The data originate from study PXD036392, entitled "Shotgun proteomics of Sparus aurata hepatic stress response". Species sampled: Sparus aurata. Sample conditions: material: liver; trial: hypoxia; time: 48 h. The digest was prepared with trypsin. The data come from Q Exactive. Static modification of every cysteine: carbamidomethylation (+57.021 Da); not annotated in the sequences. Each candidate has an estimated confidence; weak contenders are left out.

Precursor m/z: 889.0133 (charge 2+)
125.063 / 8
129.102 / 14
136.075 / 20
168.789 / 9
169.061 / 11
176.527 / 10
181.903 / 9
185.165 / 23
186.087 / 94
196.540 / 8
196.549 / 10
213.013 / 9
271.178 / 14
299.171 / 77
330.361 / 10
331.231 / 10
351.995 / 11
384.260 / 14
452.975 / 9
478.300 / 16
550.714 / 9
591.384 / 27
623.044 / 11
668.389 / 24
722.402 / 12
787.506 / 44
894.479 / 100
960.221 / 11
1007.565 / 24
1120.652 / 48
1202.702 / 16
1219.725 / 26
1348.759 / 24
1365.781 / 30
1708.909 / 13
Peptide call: ANLIYNTSLPVLFAIK
Match confidence: 0.99
Could also be: -
Modifications: none; Error: -3.7 ppm; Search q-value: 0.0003; From protein: Sulfide:quinone oxidoreductase, mitochondrial (SQOR, A0A671WFM8); Location: 241-256; Precursor neutral mass: 1776.012 Da
Labelled peaks: y3 +AIK (331.231), y4 +F (478.300), y5 +L (591.384), y7 +PV (787.506), y11 (1202.702), y12 +Y (1365.781), b2 +AN (186.087), b3 +L (299.171), y1-H2O (129.102), y12-NH3 (1348.759), b2-NH3 (169.061), a3 (271.178), imm Y (136.075)